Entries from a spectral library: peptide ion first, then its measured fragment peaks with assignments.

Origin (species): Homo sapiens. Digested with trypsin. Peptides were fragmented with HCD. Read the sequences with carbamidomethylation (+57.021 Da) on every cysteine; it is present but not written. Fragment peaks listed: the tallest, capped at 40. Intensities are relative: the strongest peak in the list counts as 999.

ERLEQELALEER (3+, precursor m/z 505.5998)
129.102 : 49;
157.134 : 78 LA-28 internal;
158.092 : 36 y(1)-17;
173.128 : 36;
175.119 : 185 y(1);
185.128 : 56 LA internal;
215.139 : 49 LE-28 internal;
241.081 : 74;
243.133 : 53 LE internal;
246.181 : 55;
261.159 : 40;
269.124 : 55 b(2)-17;
273.647 : 36 y(4)(2+);
286.151 : 57 b(2);
304.161 : 326 y(2);
381.223 : 64 b(3)-18;
393.193 : 60 b(6)(2+);
398.166 : 39;
415.192 : 39 y(3)-18;
433.204 : 329 y(3);
510.268 : 95 b(4)-18;
527.294 : 41 RLEQ internal;
528.278 : 200 b(4);
544.795 : 163;
546.288 : 569 y(4);
617.325 : 999 y(5);
628.341 : 36 a(5);
638.326 : 56 b(5)-18;
639.317 : 46;
656.335 : 255 b(5);
657.842 : 136;
730.408 : 229 y(6);
757.383 : 183 a(6);
767.365 : 65 b(6)-18;
768.355 : 64 b(6)-17;
785.378 : 796 b(6);
859.450 : 63 y(7);
870.465 : 37 a(7);
898.462 : 124 b(7);
969.498 : 103 b(8)
Probability: 0.99

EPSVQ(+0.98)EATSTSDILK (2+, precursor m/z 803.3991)
136.075 : 88;
141.102 : 145;
147.113 : 169 y(1);
159.113 : 508 SV-28 internal;
181.097 : 92;
187.108 : 143 SV internal;
199.108 : 107 a(2);
209.092 : 171 b(2)-18;
229.118 : 94 VQ(+0.98) internal;
249.159 : 168;
259.093 : 127 Q(+0.98)E internal;
260.196 : 188 y(2);
277.154 : 95;
296.124 : 256 b(3)-18;
316.150 : 145 SVQ(+0.98) internal;
330.129 : 87 Q(+0.98)EA internal;
349.186 : 274;
367.197 : 705;
373.280 : 107 y(3);
377.181 : 300;
395.192 : 545 b(4)-18;
488.307 : 100 y(4);
524.235 : 343 b(5)-18;
572.271 : 214;
575.340 : 147 y(5);
653.276 : 175 b(6)-18;
676.393 : 184 y(6);
738.874 : 90 y(14)(2+);
739.375 : 91 y(14)(2+) isotope;
763.419 : 518 y(7);
864.465 : 739 y(8);
935.504 : 835 y(9);
1046.507 : 242;
1064.545 : 907 y(10);
1143.543 : 96;
1175.579 : 265 y(11)-18;
1193.588 : 999 y(11);
1200.556 : 110;
1292.661 : 138 y(12);
1379.688 : 231 y(13)
Probability: 0.99

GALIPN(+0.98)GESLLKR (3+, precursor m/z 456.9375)
129.067 : 30 b(2);
129.104 : 91;
147.115 : 53;
175.121 : 74 y(1);
181.049 : 87;
185.094 : 48;
197.131 : 78;
199.183 : 122;
201.112 : 29;
213.090 : 92;
214.085 : 82;
237.112 : 54;
239.092 : 999;
239.129 : 68;
239.164 : 137;
241.071 : 692;
242.153 : 239 b(3);
244.168 : 27;
250.990 : 53;
279.123 : 31;
325.216 : 127;
338.861 : 65;
398.253 : 55;
416.304 : 25 y(3);
428.254 : 25;
429.736 : 28;
459.262 : 24 y(8)(2+);
459.761 : 30;
483.342 : 52;
498.782 : 70 y(9)-18(2+);
507.716 : 28;
507.789 : 537 y(9)(2+);
511.341 : 23;
564.334 : 29 y(10)(2+);
616.420 : 103 y(5);
802.487 : 187 y(7);
858.485 : 24;
917.513 : 215 y(8);
918.530 : 94;
1014.568 : 62 y(9)
Probability: 0.99

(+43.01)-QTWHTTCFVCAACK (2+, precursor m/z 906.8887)
110.072 : 694 imm(H);
120.081 : 277 imm(F);
129.103 : 445 y(1)-18;
130.087 : 174 y(1)-17;
133.044 : 431 imm(C(cam));
147.113 : 469 y(1);
159.092 : 469 imm(W);
172.073 : 317 b(1);
175.120 : 115;
232.076 : 123 CA internal;
239.115 : 155 HT internal;
255.109 : 136 b(2)-18;
256.093 : 139 b(2)-17;
273.121 : 325 b(2);
289.134 : 146 y(2)-18;
290.117 : 174 y(2)-17;
303.113 : 278 CAA internal;
307.145 : 999 y(2);
321.179 : 227;
324.147 : 193 WH internal;
378.182 : 457 y(3);
386.168 : 146;
449.219 : 242 y(4);
473.169 : 410;
596.260 : 139 b(4);
609.250 : 564 y(5);
668.785 : 246 y(11)-18(2+);
677.793 : 271 y(11)(2+);
708.320 : 162 y(6);
855.388 : 123 y(7);
863.442 : 588;
871.433 : 149;
876.875 : 115;
889.416 : 389;
1015.422 : 168 y(8);
1105.455 : 174 b(8);
1116.468 : 308 y(9);
1217.521 : 447 y(10);
1336.571 : 121 y(11)-18;
1354.575 : 160 y(11)
Probability: 0.99

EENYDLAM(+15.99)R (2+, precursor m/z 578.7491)
136.075 : 427 imm(Y);
167.081 : 86;
175.118 : 243 y(1);
195.076 : 239;
213.086 : 228;
223.071 : 77;
231.097 : 226 a(2);
233.091 : 93;
241.081 : 602 b(2)-18;
250.118 : 235 NY-28 internal;
258.156 : 193 y(2)-64;
259.091 : 132 b(2);
261.086 : 74;
278.112 : 99 NY internal;
310.103 : 82;
322.154 : 239 y(2);
329.192 : 645 y(3)-64;
337.113 : 139;
355.123 : 986 b(3)-18;
393.139 : 80 NYD internal;
393.189 : 575 y(3);
442.276 : 867 y(4)-64;
473.166 : 114;
490.192 : 139;
506.275 : 613 y(4);
518.186 : 143 b(4)-18;
539.292 : 74;
557.303 : 999 y(5)-64;
570.182 : 93;
603.291 : 88 y(5)-18;
616.189 : 131;
617.184 : 62;
621.301 : 772 y(5);
633.212 : 59 b(5)-18;
720.364 : 311 y(6)-64;
784.362 : 153 y(6);
794.348 : 65;
834.407 : 341 y(7)-64;
898.404 : 135 y(7);
1038.413 : 59
Probability: 0.99